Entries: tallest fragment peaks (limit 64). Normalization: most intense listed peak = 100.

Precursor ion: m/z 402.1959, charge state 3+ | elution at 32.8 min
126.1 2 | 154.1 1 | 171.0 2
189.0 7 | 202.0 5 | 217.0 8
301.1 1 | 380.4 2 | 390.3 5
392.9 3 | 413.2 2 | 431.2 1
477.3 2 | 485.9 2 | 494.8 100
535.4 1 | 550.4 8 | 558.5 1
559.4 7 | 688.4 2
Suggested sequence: SEYHEQYLK[Label:13C(6)15N(2)], probability 0.99
Mods: a heavy SILAC label on K9 | Elemental formula: C48[13C]6H77N11[15N]2O18 | Error: +0.6 ppm | Bond coverage: 3 of 8 | Source protein: 5-methyltetrahydropteroyltriglutamate--homocysteine methyltransferase (metE, A6QE38) | Residues: 600-608 | Species: Staphylococcus aureus
Assignments:
m/z 494.8: y7^2
m/z 217.0: b2
m/z 550.4: y8-H2O^2
m/z 189.0: a2
m/z 485.9: y7-H2O^2
m/z 688.4: y5
m/z 431.2: y3

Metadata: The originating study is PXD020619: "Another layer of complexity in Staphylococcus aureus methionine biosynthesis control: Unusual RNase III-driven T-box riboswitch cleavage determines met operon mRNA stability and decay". Biological source: Staphylococcus aureus subsp. aureus str. Newman. Digestion enzyme: trypsin. The peptide ions were fragmented by CID. Fragment tolerance: 0.5 m/z.